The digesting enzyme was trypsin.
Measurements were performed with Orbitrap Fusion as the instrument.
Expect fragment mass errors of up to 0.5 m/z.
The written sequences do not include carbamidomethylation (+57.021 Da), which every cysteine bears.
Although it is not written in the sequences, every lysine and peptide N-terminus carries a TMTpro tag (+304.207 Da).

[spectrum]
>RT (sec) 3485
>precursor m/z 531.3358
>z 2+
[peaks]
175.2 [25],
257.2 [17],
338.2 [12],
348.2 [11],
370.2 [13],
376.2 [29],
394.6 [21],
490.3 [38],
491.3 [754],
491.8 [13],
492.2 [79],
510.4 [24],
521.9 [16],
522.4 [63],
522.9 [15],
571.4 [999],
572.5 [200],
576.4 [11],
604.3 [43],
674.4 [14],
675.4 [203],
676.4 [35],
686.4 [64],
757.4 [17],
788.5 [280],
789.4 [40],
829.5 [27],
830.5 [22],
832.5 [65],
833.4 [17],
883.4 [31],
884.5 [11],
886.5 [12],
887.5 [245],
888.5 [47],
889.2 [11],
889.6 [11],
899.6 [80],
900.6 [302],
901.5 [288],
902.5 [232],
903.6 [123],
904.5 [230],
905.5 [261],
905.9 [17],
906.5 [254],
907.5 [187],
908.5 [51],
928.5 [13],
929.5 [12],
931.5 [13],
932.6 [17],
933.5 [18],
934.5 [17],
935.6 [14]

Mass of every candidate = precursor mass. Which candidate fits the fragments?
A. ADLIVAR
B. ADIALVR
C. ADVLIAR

B. Match counts for b and y ions: 7 for A, 9 for B and 6 for C.

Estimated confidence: 99%
Explained peaks: 175.2 y1, 376.2 b1, 491.3 b2, 522.4 parent-18^2, 571.4 y5, 572.5 y5 M+1, 604.3 b3, 675.4 b4, 676.4 b4 M+1, 686.4 y6, 788.5 b5, 789.4 b5 M+1, 887.5 b6, 888.5 b6 M+1